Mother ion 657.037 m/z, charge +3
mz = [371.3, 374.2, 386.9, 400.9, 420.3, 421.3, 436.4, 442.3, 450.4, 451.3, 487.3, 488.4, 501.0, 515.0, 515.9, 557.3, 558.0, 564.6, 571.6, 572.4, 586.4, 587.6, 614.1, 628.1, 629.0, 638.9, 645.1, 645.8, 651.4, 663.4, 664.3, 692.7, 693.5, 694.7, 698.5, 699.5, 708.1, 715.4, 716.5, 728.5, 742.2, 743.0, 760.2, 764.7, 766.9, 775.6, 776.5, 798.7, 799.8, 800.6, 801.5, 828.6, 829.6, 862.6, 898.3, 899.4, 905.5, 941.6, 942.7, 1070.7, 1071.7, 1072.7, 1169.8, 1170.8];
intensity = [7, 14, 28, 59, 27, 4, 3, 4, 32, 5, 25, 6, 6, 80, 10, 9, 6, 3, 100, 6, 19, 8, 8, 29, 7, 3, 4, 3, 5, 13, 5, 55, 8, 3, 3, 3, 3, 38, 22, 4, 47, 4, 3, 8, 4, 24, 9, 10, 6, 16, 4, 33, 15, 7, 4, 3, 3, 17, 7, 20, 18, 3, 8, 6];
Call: [TMTpro]-DWGHVELLEVLQAR [99%]
Mods: a TMTpro tag on the N-terminus | Elemental formula: C83[13C]7H142N22[15N]2O25 | Matched intensity: 79% | Protein match: DNA-directed RNA polymerase, mitochondrial (POLRMT, O00411) | Residues the ladder does not order: W2-G3
Interpreted peaks: 374.2 = y3, 400.9 = b4^2, 420.3 = b1, 421.3 = b1 iso1, 450.4 = b5^2, 487.3 = y4, 488.4 = y4 iso1, 515.0 = b6^2, 571.6 = b7^2, 586.4 = y5, 587.6 = y5 iso1, 628.1 = b8^2, 663.4 = b3, 664.3 = b3 iso1, 692.7 = b9^2, 715.4 = y6, 716.5 = y6 iso1, 742.2 = b10^2, 775.6 = y13^2, 798.7 = b11^2, 800.6 = b4, 801.5 = b4 iso1, 828.6 = y7, 829.6 = y7 iso1, 862.6 = b12^2, 898.3 = b13^2, 941.6 = y8, 942.7 = y8 iso1, 1070.7 = y9, 1169.8 = y10, 1170.8 = y10 iso1

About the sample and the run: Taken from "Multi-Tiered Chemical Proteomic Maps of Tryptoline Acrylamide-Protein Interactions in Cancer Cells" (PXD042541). Sampled organism(s): Homo sapiens. Digest: trypsin. Fragmentation | CID. Fragments were measured at unit resolution, so match them within 0.5 m/z.